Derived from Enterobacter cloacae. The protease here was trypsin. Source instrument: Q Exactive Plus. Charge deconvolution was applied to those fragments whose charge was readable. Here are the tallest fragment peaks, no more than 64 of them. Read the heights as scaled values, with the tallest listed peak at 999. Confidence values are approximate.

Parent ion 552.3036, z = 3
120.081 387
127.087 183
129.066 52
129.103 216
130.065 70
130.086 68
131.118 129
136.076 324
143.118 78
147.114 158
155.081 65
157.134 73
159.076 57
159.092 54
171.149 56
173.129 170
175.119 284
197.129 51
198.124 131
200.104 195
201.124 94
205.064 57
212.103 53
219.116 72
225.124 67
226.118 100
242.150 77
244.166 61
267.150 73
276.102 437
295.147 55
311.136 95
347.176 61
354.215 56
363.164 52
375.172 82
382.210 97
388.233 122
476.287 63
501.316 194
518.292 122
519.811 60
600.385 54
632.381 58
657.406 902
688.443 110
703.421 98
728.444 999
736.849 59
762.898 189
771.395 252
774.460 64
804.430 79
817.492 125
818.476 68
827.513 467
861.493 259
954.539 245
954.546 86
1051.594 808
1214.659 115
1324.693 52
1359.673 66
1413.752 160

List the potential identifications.
- IQAQYPHEVITTVR	99%

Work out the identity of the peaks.
y9 (1051.594) | imm(Y) (136.076) | y1 (175.119) | y8 (954.539) | y13-NH3++ (762.898) | y12 (1413.752) | y10 (1214.659) | y6 (688.443) | b2 (242.150) | b2-NH3 (225.124) | y4 (476.287) | y11-H2O (1324.693)

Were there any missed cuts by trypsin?
It has none.

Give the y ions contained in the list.
y1, y4, y6, y8, y9, y10 and y12.